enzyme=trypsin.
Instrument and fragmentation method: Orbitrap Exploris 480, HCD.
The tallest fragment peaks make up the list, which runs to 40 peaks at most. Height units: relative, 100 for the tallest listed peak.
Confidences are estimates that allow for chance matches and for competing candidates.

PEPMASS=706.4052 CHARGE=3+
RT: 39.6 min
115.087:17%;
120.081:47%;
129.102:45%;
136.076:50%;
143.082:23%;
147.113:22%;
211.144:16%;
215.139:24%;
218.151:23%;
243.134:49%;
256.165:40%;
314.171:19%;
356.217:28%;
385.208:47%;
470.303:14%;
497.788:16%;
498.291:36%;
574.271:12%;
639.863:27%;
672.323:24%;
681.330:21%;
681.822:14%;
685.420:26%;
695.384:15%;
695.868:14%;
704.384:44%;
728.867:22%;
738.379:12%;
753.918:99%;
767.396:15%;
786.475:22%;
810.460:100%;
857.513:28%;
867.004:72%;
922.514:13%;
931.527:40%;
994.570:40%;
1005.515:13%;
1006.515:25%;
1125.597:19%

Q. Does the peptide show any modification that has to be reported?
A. No, none.

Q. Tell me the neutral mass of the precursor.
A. Neutral mass: 2116.194 Da; formula: (m/z − 1.00728) × 3.

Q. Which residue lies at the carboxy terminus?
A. Lysine [K].

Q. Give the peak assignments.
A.
147.113: y1 +K
218.151: y2 +A
685.420: y7
786.475: y8 +T
857.513: y9 +A
994.570: y10 +H
497.788: y10++
639.863: y13++ +NGI
704.384: y14++ +E
753.918: y15++ +V
810.460: y16++ +L
867.004: y17++ +L
931.527: y18++ +E
143.082: b2 +AA
256.165: b3 +L
385.208: b4 +E
498.291: b5 +L
129.102: y1-H2O
695.384: y14-H2O++
695.868: y14-NH3++
922.514: y18-H2O++
115.087: a2
215.139: int LE-CO
243.134: int LE
314.171: int ALE
356.217: int LEL

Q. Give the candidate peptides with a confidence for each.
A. AALELLVENGIHATPVSAIAK
Chance of being right: 99%

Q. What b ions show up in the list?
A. b2, b3, b4 and b5.